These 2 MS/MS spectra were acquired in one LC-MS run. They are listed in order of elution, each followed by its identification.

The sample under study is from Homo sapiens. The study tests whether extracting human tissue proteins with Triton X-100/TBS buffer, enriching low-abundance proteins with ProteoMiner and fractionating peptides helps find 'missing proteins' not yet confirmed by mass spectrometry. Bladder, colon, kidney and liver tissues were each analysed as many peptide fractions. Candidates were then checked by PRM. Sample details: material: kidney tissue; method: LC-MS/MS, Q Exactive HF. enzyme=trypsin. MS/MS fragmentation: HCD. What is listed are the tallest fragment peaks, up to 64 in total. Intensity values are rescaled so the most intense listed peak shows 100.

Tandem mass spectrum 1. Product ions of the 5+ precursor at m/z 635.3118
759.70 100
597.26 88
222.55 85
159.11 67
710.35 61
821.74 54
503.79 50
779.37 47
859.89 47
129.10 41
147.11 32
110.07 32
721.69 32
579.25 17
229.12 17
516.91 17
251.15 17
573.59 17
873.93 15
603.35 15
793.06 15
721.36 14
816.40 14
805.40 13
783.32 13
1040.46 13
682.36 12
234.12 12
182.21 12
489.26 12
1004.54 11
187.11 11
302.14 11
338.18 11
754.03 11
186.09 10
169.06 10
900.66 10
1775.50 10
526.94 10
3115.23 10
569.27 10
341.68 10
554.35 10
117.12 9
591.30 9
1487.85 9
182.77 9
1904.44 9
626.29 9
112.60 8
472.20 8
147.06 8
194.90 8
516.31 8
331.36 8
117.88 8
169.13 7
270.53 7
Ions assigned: 147.11 y1 +K | 516.31 y5 | 603.35 y6 +S | 1004.54 y10 | 805.40 y15^2 | 873.93 y16^2 +H | 721.36 y20^3 | 759.70 y21^3 +D | 821.74 y23^3 +SV | 251.15 b2 +LH | 338.18 b3 +S | 597.26 b6 +DSG | 710.35 b7 +I | 129.10 y1-H2O | 579.25 b6-H2O | 779.37 b8-H2O | 569.27 a6 | 682.36 a7 | 159.11 internal SV-CO | 186.09 internal GQ | 187.11 internal SV | 302.14 internal SVD | 110.07 imm(H) | 721.69 y20^3 iso1
What it could be: {"LHSDSGISVDSQSLHDQQPHTQTASGQALK": 0.90}
Observed mass: 3171.523 Da

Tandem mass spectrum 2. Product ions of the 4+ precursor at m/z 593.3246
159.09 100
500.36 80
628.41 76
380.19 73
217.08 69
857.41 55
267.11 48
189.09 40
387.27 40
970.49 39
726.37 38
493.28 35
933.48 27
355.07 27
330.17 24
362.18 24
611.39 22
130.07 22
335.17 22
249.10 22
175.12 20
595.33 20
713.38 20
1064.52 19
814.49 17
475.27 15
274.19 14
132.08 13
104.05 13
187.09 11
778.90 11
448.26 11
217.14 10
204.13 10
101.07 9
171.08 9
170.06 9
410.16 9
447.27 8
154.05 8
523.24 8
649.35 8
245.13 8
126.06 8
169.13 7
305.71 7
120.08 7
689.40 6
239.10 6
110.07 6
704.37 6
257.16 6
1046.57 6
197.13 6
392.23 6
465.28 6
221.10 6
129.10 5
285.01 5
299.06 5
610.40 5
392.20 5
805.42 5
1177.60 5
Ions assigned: 175.12 y1 +R | 274.19 y2 +V | 387.27 y3 +L | 500.36 y4 +L | 628.41 y5 +Q | 814.49 y6 +W | 267.11 b2 +EH | 380.19 b3 +I | 493.28 b4 +I | 689.40 b6 +PV | 649.35 b12^2 | 713.38 b13^2 +Q | 778.90 b14^2 +M | 257.16 y2-NH3 | 611.39 y5-NH3 | 249.10 b2-H2O | 362.18 b3-H2O | 475.27 b4-H2O | 704.37 b13-H2O^2 | 465.28 a4 | 169.13 internal PV-CO | 197.13 internal PV | 101.07 imm(Q) | 104.05 imm(M) | 110.07 imm(H) | 159.09 imm(W)
What it could be: {"EHIIPVVVSHN[+0.9840]AQMWQLLVR": 0.85, "EHIIPVVVSHNAQ[+0.9840]MWQLLVR": 0.10}
The doubt is over which residue is modified.
Observed mass: 2369.269 Da